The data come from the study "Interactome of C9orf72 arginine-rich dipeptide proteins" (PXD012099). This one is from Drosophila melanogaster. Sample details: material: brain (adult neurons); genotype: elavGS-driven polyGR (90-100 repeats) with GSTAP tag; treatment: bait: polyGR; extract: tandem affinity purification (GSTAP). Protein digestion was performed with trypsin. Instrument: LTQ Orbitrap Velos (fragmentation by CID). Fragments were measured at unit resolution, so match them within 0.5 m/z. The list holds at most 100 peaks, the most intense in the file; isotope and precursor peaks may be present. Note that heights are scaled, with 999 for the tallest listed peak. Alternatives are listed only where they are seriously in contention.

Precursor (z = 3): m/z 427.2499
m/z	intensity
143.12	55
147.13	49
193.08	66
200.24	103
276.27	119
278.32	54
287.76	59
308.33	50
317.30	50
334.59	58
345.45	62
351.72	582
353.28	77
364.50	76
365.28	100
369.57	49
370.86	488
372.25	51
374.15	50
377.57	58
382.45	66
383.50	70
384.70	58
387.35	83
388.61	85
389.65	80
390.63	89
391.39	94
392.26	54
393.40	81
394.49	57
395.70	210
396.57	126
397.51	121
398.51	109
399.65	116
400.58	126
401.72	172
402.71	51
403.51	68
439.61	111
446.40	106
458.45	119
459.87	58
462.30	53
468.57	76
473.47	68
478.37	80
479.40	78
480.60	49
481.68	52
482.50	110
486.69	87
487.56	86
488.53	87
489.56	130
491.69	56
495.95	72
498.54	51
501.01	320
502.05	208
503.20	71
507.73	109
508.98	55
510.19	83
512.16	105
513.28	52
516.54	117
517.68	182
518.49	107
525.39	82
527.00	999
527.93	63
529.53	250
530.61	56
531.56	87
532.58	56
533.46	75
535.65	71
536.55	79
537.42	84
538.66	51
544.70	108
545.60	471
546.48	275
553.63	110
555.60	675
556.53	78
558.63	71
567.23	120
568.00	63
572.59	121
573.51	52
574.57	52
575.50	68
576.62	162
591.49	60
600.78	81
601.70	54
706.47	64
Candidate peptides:
1. (cam)-AVHILDKEAVK	0.50
2. AVH(cam)ILDKEAVK	0.30
Same sequence; the site is what is uncertain.
Peak annotations, taking the likeliest candidate:
y9^2 527.00
y9^3 351.72
y7^2 401.72
y10^2 576.62
y8^2 458.45
b8^2 482.50
y4 446.40
a2 200.24
b3 365.28
b4 478.37
b6 706.47
b5 591.49
y3 317.30
y1 147.13